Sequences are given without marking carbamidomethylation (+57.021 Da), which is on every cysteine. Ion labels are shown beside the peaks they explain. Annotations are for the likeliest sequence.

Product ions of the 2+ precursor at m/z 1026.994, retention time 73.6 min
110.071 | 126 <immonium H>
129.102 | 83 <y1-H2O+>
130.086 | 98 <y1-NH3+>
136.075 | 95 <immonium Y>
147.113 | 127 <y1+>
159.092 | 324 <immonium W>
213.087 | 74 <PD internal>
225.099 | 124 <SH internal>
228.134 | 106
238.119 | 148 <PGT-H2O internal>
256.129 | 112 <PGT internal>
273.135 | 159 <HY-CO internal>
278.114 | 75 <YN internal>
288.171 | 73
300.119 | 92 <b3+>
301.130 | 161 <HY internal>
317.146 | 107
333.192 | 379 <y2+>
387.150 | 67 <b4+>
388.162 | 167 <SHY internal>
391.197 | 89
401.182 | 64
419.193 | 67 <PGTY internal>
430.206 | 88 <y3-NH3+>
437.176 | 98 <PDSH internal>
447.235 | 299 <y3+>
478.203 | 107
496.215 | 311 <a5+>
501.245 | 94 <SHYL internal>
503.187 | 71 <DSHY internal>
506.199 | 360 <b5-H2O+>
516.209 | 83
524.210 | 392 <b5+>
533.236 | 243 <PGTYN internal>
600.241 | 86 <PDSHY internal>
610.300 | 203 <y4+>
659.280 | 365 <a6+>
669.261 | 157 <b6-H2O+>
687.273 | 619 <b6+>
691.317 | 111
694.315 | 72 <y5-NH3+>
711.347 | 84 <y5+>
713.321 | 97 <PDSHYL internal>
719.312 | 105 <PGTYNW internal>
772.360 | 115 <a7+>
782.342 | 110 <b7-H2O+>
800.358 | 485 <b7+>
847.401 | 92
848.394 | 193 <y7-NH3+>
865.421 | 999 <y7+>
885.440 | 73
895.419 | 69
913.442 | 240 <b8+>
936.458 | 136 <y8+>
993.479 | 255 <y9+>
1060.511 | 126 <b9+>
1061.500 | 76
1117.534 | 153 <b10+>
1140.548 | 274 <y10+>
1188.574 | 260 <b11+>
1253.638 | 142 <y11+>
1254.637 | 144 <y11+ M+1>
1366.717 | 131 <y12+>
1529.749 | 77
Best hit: SPDSHYLLFGAPGTYNWK
Est. probability: 0.99
Close rivals: -
Theoretical neutral mass: 2051.9741 Da
Protein match: Integrin alpha-7 (ITGA7, Q13683)
Position in protein: 206-223
Taxon: Homo sapiens
Residues whose order the peaks leave open: S1-D3, P12-G13

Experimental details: Sample organism: Homo sapiens. The sample: clinical group: histologically normal; time: adult; material: urinary bladder; extract: basic reversed-phase peptide fractionation; method: basic reversed-phase fractionation, LTQ Orbitrap Elite; fraction: 02. Fragmentation was carried out by HCD.